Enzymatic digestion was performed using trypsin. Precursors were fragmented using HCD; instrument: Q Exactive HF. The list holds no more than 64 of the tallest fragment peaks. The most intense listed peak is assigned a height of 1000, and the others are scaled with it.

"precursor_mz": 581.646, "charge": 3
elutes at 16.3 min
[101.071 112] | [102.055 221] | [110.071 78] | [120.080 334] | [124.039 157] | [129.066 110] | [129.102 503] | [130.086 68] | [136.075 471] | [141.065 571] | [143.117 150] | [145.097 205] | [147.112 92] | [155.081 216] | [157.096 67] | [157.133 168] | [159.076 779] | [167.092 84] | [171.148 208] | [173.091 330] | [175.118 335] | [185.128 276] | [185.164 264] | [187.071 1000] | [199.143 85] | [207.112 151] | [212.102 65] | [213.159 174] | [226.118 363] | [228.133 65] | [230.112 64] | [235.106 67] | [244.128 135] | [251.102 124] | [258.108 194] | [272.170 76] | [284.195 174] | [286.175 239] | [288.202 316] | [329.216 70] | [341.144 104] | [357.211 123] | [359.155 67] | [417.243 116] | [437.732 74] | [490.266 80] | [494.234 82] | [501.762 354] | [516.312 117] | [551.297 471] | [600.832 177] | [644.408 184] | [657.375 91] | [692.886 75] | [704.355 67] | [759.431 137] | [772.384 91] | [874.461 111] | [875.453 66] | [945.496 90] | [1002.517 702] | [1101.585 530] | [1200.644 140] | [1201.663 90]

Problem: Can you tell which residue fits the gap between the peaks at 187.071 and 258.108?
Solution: Spacing 71.037 -> alanine (A), residue mass 71.037.

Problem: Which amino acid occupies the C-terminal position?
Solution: Arginine (R)

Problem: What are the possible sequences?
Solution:
- GEATALVVGADDKVELR, 99%

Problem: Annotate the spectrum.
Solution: 101.07 (int. GA-CO), 102.06 (Imm-E), 129.07 (int. GA), 129.10 (int. VG-CO), 145.10 (int. AT-CO), 155.08 (int. AT-H2O), 157.10 (int. VG), 157.13 (int. AL-CO), 159.08 (a2), 171.15 (int. VV-CO), 173.09 (int. AT), 175.12 (y1), 185.13 (int. AL), 185.16 (int. LV-CO), 187.07 (b2), 199.14 (int. VV), 213.16 (int. LV), 228.13 (int. VGA), 230.11 (a3), 244.13 (int. DK), 258.11 (b3), 284.20 (int. ALV), 286.18 (int. TAL), 288.20 (y2), 341.14 (b4-H2O), 357.21 (int. KVE), 359.16 (b4), 417.24 (y3), 437.73 (y7^2), 501.76 (y9^2), 516.31 (y4), 551.30 (y10^2), 600.83 (y11^2), 644.41 (y5), 657.38 (y12^2), 692.89 (y13^2), 759.43 (y6), 874.46 (y7), 945.50 (y8), 1002.52 (y9), 1101.59 (y10), 1200.64 (y11)